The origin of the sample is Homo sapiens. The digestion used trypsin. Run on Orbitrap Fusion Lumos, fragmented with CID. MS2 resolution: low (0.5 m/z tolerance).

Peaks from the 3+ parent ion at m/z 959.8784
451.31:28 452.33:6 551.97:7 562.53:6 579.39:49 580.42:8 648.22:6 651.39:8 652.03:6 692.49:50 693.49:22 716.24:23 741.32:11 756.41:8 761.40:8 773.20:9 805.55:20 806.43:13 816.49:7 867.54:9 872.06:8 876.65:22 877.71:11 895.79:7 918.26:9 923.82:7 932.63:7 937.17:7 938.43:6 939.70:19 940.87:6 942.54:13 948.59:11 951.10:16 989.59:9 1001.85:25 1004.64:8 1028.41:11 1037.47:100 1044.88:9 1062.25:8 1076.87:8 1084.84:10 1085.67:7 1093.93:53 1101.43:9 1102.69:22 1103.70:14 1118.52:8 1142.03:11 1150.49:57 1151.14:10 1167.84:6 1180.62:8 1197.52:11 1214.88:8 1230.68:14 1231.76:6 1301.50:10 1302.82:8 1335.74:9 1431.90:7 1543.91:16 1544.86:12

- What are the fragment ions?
  451.31 → y1 +K[+304.2071]
579.39 → y2 +Q
692.49 → y3 +I
805.55 → y4 +I
876.65 → y5 +A
1004.64 → y6 +Q
761.40 → b4
989.59 → b6 +DL
1102.69 → b7 +L
1230.68 → b8 +Q
651.39 → b9(2+) +A
1543.91 → b11 +EI
1037.47 → b16(2+)
1093.93 → b17(2+) +I
1150.49 → b18(2+) +I
1084.84 → b17-H2O(2+)
716.24 → b10(2+) or y10-NH3(2+)
1001.85 → y15(2+) or b15(2+)
452.33 → y1 isotope
580.42 → y2 isotope
693.49 → y3 isotope
806.43 → y4 isotope
877.71 → y5 isotope
1103.70 → b7 isotope
1231.76 → b8 isotope
1544.86 → b11 isotope

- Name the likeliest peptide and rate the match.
  [+304.2071]-TNQIDLLQAEISENQAIIQK[+304.2071], probability 0.99

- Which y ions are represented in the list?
  y1, y2, y3, y4, y5 and y6.

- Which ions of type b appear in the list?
  b4, b6, b7, b8, b9, b11, b16, b17 and b18.

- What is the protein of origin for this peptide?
  Golgin subfamily B member 1 (GOLGB1, Q14789), residues 1105 to 1124.